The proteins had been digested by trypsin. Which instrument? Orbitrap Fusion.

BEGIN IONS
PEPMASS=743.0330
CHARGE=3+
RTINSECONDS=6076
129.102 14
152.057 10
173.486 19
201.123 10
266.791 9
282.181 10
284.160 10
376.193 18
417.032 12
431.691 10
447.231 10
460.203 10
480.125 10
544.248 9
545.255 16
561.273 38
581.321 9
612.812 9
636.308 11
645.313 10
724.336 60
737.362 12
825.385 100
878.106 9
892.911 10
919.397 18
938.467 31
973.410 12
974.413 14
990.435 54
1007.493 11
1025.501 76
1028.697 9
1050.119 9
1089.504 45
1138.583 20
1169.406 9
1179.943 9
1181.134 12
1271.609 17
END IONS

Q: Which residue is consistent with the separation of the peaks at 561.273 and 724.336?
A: The step is 163.063; tyrosine (Y) has residue mass 163.063 and matches it.

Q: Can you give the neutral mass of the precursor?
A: The expression (m/z − 1.00728) × 3 evaluates to 2226.077 Da.

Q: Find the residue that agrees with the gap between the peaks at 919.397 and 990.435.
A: gap=71.038; residue=alanine (A); residue mass=71.037

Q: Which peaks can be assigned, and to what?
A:
ion	m/z
IS internal	201.123
y3	376.193
y4	447.231
y5-NH3	544.248
y5	561.273
y6	724.336
precursor-NH3^3	737.362
y7	825.385
b9	919.397
y8	938.467
b10-NH3	973.410
b10-NH3 isotope	974.413
b10	990.435
y9-H2O	1007.493
y9	1025.501
b11	1089.504
y10	1138.583
b13-H2O	1271.609

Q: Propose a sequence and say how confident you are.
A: FGPLM[Oxidation]NEGGAVISLTYNASNR
Match confidence: 0.99

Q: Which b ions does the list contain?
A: b9, b10 and b11.